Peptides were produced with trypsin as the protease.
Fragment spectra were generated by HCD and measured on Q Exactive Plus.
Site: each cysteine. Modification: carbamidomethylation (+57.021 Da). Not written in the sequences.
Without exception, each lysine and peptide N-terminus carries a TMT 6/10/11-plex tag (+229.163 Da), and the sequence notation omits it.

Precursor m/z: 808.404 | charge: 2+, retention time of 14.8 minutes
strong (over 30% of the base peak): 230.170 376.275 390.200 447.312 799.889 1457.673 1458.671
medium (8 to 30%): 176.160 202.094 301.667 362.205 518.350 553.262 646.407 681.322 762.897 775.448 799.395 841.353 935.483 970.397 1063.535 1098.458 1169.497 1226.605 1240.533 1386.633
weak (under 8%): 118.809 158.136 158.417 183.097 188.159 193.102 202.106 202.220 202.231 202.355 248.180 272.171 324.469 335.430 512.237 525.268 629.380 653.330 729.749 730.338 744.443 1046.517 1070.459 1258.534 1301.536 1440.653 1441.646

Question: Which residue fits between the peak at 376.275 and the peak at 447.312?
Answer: Between the peaks lies a gap of 71.037, matching alanine (A), for which the residue mass is 71.037.

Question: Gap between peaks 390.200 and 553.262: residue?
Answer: It works out to 163.062, which fits tyrosine (Y) (residue mass 163.063).

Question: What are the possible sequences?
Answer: CYQCEQAAK
Assignment confidence: confident, 99%

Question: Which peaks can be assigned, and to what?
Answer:
| m/z | ion |
|---|---|
| 230.17 | tag ion |
| 362.21 | a(1) |
| 376.28 | y(1) |
| 390.20 | b(1) |
| 447.31 | y(2) |
| 518.35 | y(3) |
| 525.27 | a(2) |
| 553.26 | b(2) |
| 629.38 | y(4)-NH3 |
| 646.41 | y(4) |
| 653.33 | a(3) |
| 681.32 | b(3) |
| 775.45 | y(5) |
| 799.40 | p-H2O^2 |
| 799.89 | p-NH3^2 |
| 841.35 | b(4) |
| 935.48 | y(6) |
| 970.40 | b(5) |
| 1046.52 | y(7)-NH3 |
| 1063.54 | y(7) |
| 1070.46 | a(6) |
| 1098.46 | b(6) |
| 1169.50 | b(7) |
| 1226.61 | y(8) |
| 1240.53 | b(8) |